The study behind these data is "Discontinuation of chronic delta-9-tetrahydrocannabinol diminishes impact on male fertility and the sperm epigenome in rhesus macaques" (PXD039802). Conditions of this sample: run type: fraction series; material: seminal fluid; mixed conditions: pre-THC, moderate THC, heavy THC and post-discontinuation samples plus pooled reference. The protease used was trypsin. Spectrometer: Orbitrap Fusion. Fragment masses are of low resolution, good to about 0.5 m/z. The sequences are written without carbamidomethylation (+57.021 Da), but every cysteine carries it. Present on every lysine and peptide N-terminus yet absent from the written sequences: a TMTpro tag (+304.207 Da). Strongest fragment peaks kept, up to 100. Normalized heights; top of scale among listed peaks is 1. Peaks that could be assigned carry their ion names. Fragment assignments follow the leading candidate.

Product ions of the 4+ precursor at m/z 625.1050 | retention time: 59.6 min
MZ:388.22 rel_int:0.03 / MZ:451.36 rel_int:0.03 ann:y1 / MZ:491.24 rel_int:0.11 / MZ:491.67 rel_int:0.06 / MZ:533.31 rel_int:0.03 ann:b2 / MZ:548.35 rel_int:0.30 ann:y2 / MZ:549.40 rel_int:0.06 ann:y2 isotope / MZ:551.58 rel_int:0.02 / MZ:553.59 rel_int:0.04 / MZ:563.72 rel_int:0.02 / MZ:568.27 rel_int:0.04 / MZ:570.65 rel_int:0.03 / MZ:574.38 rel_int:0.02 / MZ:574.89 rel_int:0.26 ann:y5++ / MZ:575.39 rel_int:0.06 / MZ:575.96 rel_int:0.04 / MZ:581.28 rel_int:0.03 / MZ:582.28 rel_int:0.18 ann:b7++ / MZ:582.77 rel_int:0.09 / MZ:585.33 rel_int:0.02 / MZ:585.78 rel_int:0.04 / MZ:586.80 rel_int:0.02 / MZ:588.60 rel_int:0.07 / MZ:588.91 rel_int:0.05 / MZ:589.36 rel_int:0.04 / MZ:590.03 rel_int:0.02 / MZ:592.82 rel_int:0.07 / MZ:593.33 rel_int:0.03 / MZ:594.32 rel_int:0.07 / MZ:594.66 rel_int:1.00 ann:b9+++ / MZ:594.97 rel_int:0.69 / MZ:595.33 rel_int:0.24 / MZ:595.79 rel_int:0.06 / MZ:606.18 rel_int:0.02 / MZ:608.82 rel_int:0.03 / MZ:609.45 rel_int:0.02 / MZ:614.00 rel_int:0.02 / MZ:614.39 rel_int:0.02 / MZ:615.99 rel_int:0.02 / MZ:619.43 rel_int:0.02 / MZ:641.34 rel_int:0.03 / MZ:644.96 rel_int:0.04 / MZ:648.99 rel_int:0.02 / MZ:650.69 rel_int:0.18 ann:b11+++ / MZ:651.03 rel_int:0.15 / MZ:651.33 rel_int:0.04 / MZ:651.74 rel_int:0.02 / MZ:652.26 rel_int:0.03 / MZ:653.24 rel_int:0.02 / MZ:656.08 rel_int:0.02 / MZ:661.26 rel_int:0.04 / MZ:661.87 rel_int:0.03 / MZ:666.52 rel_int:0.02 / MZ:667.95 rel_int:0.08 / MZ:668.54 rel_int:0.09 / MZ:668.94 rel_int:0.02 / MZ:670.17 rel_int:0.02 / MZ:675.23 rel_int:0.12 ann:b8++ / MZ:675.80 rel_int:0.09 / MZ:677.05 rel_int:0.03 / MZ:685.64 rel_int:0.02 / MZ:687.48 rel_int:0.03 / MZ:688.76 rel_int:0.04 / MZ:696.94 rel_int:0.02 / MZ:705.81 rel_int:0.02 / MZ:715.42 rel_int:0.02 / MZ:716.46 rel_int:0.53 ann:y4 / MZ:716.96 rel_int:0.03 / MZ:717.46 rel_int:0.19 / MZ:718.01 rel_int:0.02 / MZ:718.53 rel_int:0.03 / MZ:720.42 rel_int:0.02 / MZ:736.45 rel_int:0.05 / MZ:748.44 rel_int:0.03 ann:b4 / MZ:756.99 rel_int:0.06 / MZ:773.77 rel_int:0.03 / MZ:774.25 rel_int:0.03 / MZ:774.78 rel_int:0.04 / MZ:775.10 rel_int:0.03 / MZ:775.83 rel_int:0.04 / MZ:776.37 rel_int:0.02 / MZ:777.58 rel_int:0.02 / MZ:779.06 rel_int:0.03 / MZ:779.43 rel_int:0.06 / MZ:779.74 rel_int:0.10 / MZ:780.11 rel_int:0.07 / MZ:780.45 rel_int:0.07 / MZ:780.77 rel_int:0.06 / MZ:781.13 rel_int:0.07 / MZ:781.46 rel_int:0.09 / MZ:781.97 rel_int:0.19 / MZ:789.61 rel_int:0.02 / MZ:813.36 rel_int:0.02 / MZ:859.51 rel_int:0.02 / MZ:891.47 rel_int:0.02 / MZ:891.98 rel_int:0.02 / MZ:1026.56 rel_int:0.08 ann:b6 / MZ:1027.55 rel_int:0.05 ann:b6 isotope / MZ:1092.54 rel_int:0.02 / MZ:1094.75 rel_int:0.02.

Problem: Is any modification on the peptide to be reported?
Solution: None to report.

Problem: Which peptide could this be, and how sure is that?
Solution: VETNYDHWKPAPK (confident)

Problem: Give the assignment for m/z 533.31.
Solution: m/z 533.31 represents b2, namely the first 2 residues (VE), charge 1+.

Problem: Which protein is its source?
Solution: N-acylethanolamine-hydrolyzing acid amidase (NAAA, I0FLL8), residues 284 to 296; number of other genes with the same peptide: 1.